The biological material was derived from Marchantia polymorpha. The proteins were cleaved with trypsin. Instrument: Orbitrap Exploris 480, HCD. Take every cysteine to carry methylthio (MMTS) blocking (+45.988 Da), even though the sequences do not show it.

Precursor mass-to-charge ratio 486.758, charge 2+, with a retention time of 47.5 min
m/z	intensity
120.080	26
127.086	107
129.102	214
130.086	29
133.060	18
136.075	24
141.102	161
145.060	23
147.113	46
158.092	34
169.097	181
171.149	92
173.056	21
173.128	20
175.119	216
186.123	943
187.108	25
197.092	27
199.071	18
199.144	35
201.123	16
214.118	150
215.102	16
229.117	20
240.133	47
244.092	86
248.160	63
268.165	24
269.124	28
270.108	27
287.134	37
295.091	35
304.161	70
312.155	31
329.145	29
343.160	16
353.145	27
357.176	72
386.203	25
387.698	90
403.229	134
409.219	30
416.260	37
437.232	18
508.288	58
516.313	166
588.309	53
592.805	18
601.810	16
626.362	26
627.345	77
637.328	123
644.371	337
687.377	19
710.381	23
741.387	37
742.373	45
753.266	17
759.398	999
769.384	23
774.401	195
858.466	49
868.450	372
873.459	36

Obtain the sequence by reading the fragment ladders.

With m/z 486.758 and charge 2+, the precursor has a neutral mass of 971.501 Da.

Series: y; read from: C-terminus; start: water plus a proton (19.018):
y1 175.119: +156.101 = R
y2 304.161: +129.042 = E
y3 403.229: +99.068 = V
y4 516.313: +113.084 = L/I
y5 644.371: +128.058 = Q
y6 759.398: +115.027 = D
y7 858.466: +99.068 = V
End of the y ladder to MH+: 114.04 = N

The b series goes from the N-terminus, and its starting value is a proton (1.007):
b2 214.118: +213.111 = possibly G + R, or N + V (order not shown)
b3 329.145: +115.027 = D

The match is NVDQLVER (calculated mass 971.504 Da). Note that the steps do not separate L from I.

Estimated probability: 99%
Fragment annotation: 158.092 = y1-NH3+ | 175.119 = y1+ | 186.123 = a2+ | 187.108 = internal VD-CO | 197.092 = b2-NH3+ | 201.123 = internal VE-CO | 214.118 = b2+ | 215.102 = internal VD | 229.117 = internal VE | 244.092 = internal DQ | 287.134 = y2-NH3+ | 304.161 = y2+ | 329.145 = b3+ | 343.160 = internal VDQ | 357.176 = internal DQL | 386.203 = y3-NH3+ | 403.229 = y3+ | 516.313 = y4+ | 626.362 = y5-H2O+ | 627.345 = y5-NH3+ | 644.371 = y5+ | 741.387 = y6-H2O+ | 742.373 = y6-NH3+ | 759.398 = y6+ | 858.466 = y7+